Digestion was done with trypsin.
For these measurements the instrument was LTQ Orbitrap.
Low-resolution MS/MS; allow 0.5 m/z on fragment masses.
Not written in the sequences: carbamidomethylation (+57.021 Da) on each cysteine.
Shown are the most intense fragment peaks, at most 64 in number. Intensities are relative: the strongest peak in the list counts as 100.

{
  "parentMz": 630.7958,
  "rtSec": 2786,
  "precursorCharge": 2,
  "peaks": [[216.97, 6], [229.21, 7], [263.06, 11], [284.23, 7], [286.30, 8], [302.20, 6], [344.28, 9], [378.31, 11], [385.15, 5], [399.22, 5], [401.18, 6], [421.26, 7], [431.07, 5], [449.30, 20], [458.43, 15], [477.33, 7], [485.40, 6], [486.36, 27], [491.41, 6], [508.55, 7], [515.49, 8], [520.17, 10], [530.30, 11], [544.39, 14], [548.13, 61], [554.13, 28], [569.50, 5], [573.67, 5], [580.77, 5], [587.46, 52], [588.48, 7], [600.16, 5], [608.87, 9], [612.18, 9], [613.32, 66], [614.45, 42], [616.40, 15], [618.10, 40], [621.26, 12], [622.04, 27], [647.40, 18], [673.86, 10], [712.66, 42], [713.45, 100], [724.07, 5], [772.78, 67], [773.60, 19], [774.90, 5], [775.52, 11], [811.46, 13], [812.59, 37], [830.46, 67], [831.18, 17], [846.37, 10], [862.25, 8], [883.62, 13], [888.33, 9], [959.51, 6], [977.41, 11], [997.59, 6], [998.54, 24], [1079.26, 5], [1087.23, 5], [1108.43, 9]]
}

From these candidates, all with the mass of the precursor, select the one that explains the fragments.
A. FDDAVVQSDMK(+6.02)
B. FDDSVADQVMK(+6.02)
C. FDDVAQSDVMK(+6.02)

A fits best.

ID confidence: almost certain
Fragment matches:
  284.23 y_2
  378.31 b_3
  399.22 y_3
  421.26 a_4
  449.30 b_4
  486.36 y_4
  530.30 b_5-H2O
  614.45 y_5
  622.04 parent-H2O++
  647.40 b_6
  713.45 y_6
  775.52 b_7
  812.59 y_7
  883.62 y_8
  959.51 b_9-H2O
  977.41 b_9
  998.54 y_9